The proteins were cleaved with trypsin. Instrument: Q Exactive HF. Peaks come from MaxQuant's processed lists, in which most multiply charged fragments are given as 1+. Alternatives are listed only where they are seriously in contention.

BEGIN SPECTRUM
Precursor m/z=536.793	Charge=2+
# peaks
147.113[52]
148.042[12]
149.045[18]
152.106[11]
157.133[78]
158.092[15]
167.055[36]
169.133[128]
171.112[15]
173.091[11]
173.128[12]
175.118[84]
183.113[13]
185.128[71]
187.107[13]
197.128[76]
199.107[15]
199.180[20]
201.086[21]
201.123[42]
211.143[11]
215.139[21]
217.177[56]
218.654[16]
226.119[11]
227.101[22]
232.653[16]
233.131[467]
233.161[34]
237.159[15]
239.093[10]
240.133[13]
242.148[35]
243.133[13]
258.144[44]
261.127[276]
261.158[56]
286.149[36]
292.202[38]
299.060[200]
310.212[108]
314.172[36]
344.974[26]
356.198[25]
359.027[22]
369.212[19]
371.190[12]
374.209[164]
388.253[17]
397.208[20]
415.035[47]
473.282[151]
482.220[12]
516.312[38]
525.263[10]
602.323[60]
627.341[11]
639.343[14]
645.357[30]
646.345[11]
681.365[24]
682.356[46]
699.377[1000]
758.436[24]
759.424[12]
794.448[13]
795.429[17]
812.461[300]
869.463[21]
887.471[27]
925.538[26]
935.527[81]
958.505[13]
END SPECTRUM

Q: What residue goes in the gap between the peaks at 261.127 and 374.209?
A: The distance between the peaks is 113.082, which fits the residue mass of leucine or isoleucine (L/I), 113.084.

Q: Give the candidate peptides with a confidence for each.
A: M[Oxidation]ILPEGIQR (99%)

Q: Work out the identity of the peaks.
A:
| m/z | ion |
|---|---|
| 175.118 | y1+ |
| 473.282 | y4+ |
| 602.323 | y5+ |
| 699.377 | y6+ |
| 812.461 | y7+ |
| 925.538 | y8+ |
| 261.127 | b2+ |
| 374.209 | b3+ |
| 158.092 | y1-NH3+ |
| 286.149 | y2-NH3+ |
| 681.365 | y6-H2O+ |
| 682.356 | y6-NH3+ |
| 794.448 | y7-H2O+ |
| 795.429 | y7-NH3+ |
| 197.128 | b2-CH4SO+ |
| 310.212 | b3-CH4SO+ |
| 356.198 | b3-H2O+ |
| 233.131 | a2+ |
| 171.112 | int GI |
| 199.107 | int PE-CO |
| 211.143 | int LP |
| 227.101 | int PE |
| 242.148 | int IQ |
| 397.208 | int LPEG |
| 525.263 | int PEGIQ |

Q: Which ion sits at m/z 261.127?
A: m/z 261.127 is b2+: the first 2 residues (MI), charge 1+.

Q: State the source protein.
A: Activating signal cointegrator 1 complex subunit 3 (ASCC3, Q8N3C0), residues 424 to 432.

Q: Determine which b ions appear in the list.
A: b2 and b3.

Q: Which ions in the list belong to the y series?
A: y1, y4, y5, y6, y7 and y8.